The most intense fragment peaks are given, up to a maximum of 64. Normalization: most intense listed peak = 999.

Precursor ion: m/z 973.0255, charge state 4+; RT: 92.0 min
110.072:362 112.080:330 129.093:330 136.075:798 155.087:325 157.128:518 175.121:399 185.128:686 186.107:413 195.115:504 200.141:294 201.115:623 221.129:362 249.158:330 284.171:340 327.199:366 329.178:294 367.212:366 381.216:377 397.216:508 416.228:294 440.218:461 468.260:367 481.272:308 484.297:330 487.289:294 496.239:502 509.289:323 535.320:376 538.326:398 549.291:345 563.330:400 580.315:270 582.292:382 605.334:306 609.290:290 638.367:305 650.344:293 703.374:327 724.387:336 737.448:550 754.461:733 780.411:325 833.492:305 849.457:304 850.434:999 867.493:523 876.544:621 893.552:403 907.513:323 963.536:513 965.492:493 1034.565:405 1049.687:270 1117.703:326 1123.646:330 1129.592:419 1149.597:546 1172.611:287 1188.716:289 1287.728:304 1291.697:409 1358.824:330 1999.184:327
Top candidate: ALVAAHSAELADAAEAANVDLYFEAAVAGAIPVVGPLRR 60%; alternatively anything else 40%
Neutral mass: 3888.073 Da
Ion assignments:
  110.072 immonium H
  136.075 immonium Y
  175.121 y1
  185.128 b2
  563.330 b6
  850.434 b9
  876.544 y8-NH3
  893.552 y8
  963.536 b10
  1034.565 b11
  1117.703 y11-NH3
  1149.597 b12
  1188.716 y12-NH3
  1358.824 y14-NH3
  1999.184 y19

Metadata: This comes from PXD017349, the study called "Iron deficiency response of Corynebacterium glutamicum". Species of origin: Corynebacterium glutamicum ATCC 13032. Sample details: strain: ATCC 13032; genotype: wild type; material: cells; medium: glucose minimal medium; time: late exponential phase; treatment: regular iron; dose: 36 µM iron. The protease here was trypsin. The mass spectrometer was TripleTOF 6600.